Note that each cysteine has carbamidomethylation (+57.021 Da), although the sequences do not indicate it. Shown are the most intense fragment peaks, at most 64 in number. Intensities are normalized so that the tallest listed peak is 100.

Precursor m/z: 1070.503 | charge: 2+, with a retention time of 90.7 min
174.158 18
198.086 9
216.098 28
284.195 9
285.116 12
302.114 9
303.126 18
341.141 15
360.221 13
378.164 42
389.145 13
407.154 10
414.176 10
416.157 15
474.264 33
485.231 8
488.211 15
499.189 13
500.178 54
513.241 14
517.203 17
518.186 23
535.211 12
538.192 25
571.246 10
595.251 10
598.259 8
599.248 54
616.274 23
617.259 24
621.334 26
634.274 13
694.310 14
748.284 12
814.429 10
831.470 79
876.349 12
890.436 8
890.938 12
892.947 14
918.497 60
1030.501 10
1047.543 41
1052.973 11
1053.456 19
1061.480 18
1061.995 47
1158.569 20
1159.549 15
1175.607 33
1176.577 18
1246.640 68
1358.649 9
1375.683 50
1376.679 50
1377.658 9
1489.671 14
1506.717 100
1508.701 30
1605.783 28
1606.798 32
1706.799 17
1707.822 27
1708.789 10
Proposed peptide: QSSMTVMEAQESPLFNNVK, high
PTMs: none | Elemental formula: C90H146N24O32S2 | Calculated mass: 2138.9976 Da | Explained intensity: 66% | Bonds covered: 14 of 18 | Order not shown by the fragments: Q1-S2, P13-L14, N17-K19
Interpreted peaks: 198.086 b2-H2O; 216.098 b2; 285.116 b3-H2O; 303.126 b3; 360.221 y3; 407.154 int. SSMT; 416.157 b4-H2O; 474.264 y4; 517.203 b5-H2O; 518.186 b5-NH3; 535.211 b5; 616.274 b6-H2O; 617.259 b6-NH3; 621.334 y5; 634.274 b6; 748.284 b7-NH3; 814.429 y7-NH3; 831.470 y7; 876.349 b8-H2O; 918.497 y8; 1030.501 y9-NH3; 1047.543 y9; 1061.480 prec-H2O^2; 1061.995 prec-NH3^2; 1158.569 y10-NH3; 1175.607 y10; 1246.640 y11; 1358.649 y12-NH3; 1375.683 y12; 1376.679 y12+i; 1489.671 y13-NH3; 1506.717 y13; 1605.783 y14; 1606.798 y14+i; 1706.799 y15

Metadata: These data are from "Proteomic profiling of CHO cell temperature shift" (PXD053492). Sample from Cricetulus griseus. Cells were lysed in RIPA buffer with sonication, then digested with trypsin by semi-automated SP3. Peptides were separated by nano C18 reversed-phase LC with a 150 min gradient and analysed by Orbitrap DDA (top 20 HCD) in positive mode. Enzyme used for proteolysis: trypsin. Fragment spectra were generated by HCD and measured on Orbitrap Eclipse.